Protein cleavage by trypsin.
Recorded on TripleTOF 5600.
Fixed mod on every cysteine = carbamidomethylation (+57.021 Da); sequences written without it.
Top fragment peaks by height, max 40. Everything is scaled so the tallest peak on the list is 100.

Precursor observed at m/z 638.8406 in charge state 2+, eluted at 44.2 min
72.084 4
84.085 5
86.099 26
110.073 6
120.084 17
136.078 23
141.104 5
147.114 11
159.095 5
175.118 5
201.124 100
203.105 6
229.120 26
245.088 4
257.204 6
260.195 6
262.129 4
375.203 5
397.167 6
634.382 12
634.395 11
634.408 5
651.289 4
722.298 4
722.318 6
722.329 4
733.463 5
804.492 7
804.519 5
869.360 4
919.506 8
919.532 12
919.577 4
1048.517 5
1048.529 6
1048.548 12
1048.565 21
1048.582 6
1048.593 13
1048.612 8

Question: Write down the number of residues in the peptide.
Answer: Number of residues: 11.

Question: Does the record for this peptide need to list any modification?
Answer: The answer is no.

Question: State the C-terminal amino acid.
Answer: Lysine (K)

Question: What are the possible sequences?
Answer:
  DIEDAVFNLIK, probability 99%

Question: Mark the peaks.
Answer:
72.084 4 n/a
84.085 5 n/a
86.099 26 immonium L/I
110.073 6 n/a
120.084 17 n/a
136.078 23 n/a
141.104 5 n/a
147.114 11 y1
159.095 5 n/a
175.118 5 n/a
201.124 100 a2
203.105 6 n/a
229.120 26 b2
245.088 4 n/a
257.204 6 n/a
260.195 6 y2
262.129 4 n/a
375.203 5 int. FNL
397.167 6 n/a
634.382 12 n/a
634.395 11 y5
634.408 5 n/a
651.289 4 n/a
722.298 4 n/a
722.318 6 n/a
722.329 4 n/a
733.463 5 y6
804.492 7 y7
804.519 5 n/a
869.360 4 n/a
919.506 8 n/a
919.532 12 y8
919.577 4 n/a
1048.517 5 n/a
1048.529 6 n/a
1048.548 12 n/a
1048.565 21 y9
1048.582 6 n/a
1048.593 13 n/a
1048.612 8 n/a

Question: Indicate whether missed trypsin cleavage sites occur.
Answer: None.

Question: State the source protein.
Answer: ABC transporter substrate-binding protein PnrA-like domain-containing protein (SGL43_05254, A0ABM9H3N7), residues 280 to 290; it is shared, with other genes numbering 1.